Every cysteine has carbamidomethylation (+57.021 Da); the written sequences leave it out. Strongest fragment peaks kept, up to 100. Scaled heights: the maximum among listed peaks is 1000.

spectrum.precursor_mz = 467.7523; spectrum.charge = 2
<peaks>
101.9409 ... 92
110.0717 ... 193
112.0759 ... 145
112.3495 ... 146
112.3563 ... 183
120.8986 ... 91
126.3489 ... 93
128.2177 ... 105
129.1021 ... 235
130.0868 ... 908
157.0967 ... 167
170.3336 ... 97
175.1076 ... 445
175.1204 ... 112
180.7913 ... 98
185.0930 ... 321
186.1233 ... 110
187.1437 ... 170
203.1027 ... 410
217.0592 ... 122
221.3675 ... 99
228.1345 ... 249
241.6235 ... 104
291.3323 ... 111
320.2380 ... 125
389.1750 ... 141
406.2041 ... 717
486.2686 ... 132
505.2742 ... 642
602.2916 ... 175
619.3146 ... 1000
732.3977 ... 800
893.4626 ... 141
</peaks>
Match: TTINVSGSR, probability 99%
Molecular formula: C37H67N13O15
Calculated mass: 933.4880 Da
Precursor error: +2.2 ppm
Cleavages seen: 5 of 8
Neutral mass: 933.490 Da
Annotated peaks: y1+ (175.1204); y4+ (406.2041); y5+ (505.2742); y6+ (619.3146); y7+ (732.3977); b2+ (203.1027); y4-NH3+ (389.1750); y6-NH3+ (602.2916); b2-H2O+ (185.0930); a2+ (175.1076); internal-IN (228.1345)

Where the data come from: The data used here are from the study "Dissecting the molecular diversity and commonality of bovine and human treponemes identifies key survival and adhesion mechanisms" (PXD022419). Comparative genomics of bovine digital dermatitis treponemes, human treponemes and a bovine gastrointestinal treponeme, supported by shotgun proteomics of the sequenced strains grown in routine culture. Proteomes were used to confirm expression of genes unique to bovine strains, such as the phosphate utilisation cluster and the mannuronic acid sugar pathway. The sample: organism: Treponema pedis; material: cell pellet. Proteolytic enzyme: trypsin. The instrument was Q Exactive.